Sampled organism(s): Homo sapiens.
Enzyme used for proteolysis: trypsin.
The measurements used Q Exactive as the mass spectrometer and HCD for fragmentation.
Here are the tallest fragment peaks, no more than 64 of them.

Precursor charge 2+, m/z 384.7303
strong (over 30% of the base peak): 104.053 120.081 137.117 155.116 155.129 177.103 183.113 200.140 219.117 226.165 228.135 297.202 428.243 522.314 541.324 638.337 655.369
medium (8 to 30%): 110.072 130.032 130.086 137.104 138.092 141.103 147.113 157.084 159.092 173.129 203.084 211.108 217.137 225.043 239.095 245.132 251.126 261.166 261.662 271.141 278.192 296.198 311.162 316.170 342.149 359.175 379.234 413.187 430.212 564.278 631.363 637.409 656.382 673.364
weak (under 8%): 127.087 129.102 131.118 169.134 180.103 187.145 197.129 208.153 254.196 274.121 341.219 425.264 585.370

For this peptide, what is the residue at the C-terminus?
It is lysine (K).

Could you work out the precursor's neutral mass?
First m/z − 1.00728, then × 2: 767.446 Da.

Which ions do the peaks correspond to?
228.135 -> b2 | 428.243 -> y4 | 297.202 -> y3 | 655.369 -> y6 | 541.324 -> y5 | 226.165 -> y2 | 155.129 -> y1 | 137.117 -> y1-H2O | 104.053 -> imm M | 200.140 -> a2 | 638.337 -> y6-NH3 | 211.108 -> b2-NH3 | 316.170 -> IMA internal | 430.212 -> NIMA internal | 359.175 -> NIM internal | 208.153 -> y2-H2O | 274.121 -> MAA internal | 341.219 -> b3

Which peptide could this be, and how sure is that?
LNIMAAK(+8.01) 0.99